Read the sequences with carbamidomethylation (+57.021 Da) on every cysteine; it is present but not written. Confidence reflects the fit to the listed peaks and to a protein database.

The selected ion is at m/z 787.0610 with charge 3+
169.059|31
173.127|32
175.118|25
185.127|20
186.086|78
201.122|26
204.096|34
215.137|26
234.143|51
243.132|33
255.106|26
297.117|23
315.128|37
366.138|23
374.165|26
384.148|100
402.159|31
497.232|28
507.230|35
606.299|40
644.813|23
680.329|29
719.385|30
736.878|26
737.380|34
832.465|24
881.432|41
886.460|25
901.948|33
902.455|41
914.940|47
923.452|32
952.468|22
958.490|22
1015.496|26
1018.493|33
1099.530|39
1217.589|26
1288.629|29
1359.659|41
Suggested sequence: [+42.0106]-SGQSITDRIAAAQHSMTGSAISK
Assignment confidence: 85%
Other candidates: [+42.0106]-SGQSLTDRIAAAQHSMTGSAISK 5%
Leucine and isoleucine cannot be told apart here.
Modifications: acetylation on the N-terminus | Calculated monoisotopic mass: 2358.1598 Da | Order taken from the database: S1-Q3, I5-R8, A12-Q13, S15-I21, S22-K23
Peak annotations, taking the likeliest candidate:
169.06  b2-H2O
185.13  int(IA)
186.09  int(GQ)
201.12  y4-NH3++
215.14  int(IT)
234.14  y2
297.12  b3-H2O
315.13  b3
374.17  a4
384.15  b4-H2O
402.16  b4
497.23  b5-H2O
644.81  y13++
680.33  y14++
736.88  y15++
737.38  y15++ isotope
881.43  y9
1018.49  y10
1217.59  y12
1288.63  y13
1359.66  y14

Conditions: Sample origin: Sparus aurata. Conditions of this sample: material: skin mucus; treatment: repeated net-handling. Proteolysis: trypsin. Which instrument? Q Exactive.